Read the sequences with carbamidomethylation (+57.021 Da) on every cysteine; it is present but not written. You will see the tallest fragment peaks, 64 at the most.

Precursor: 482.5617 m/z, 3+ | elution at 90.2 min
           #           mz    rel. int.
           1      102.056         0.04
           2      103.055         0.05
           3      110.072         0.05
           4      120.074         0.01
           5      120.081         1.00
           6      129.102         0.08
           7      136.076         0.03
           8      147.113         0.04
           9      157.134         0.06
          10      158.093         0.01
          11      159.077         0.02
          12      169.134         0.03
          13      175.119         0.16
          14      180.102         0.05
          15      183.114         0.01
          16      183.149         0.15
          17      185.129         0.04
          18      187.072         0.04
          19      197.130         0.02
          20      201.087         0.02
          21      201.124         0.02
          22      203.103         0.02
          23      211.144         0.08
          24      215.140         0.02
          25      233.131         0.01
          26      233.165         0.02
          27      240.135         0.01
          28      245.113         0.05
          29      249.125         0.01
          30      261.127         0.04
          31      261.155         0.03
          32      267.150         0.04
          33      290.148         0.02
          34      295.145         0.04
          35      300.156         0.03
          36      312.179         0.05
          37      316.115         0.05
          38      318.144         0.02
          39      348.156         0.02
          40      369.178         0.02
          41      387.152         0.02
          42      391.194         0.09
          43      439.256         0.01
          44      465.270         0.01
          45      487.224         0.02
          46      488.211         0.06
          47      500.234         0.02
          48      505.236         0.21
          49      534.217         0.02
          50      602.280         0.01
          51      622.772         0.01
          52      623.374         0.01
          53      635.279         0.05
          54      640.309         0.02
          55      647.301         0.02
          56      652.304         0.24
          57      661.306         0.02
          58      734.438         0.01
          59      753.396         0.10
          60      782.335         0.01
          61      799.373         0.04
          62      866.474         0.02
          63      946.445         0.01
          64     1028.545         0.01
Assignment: LADAEFFFNTDR
Estimated confidence: 99%
Precursor error: +0.7 ppm
Share of listed intensity explained: 67%
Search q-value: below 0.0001
Taxon: Escherichia coli
Neutral mass: 1444.663 Da
Residues whose order the peaks leave open: L1-A2, A4-E5
Explained peaks:
102.06  Imm-E
120.08  Imm-F
157.13  a2
158.09  y1-NH3
159.08  AD-CO internal
175.12  y1
185.13  b2
187.07  AD internal
201.09  AE internal
267.15  FF-CO internal
290.15  y2
295.15  FF internal
300.16  b3
316.12  DAE internal
318.14  y5-NH3++
348.16  AEF internal
387.15  ADAE internal
391.19  y3
487.22  y4-H2O
488.21  y4-NH3
500.23  b5
505.24  y4
635.28  y5-NH3
647.30  b6
652.30  y5
799.37  y6
946.45  y7

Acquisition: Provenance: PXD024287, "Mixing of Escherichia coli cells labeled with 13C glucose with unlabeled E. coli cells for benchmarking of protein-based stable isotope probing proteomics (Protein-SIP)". In terms of species, the sample is from Escherichia coli. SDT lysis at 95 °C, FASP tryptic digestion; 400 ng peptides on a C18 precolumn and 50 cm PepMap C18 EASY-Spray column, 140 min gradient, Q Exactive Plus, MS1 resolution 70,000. The sample: strain: K-12; material: cell pellet; medium: M9 minimal medium with glucose. Proteins were subjected to digestion with trypsin. The mass spectrometer used was Q Exactive Plus, with HCD as the fragmentation method.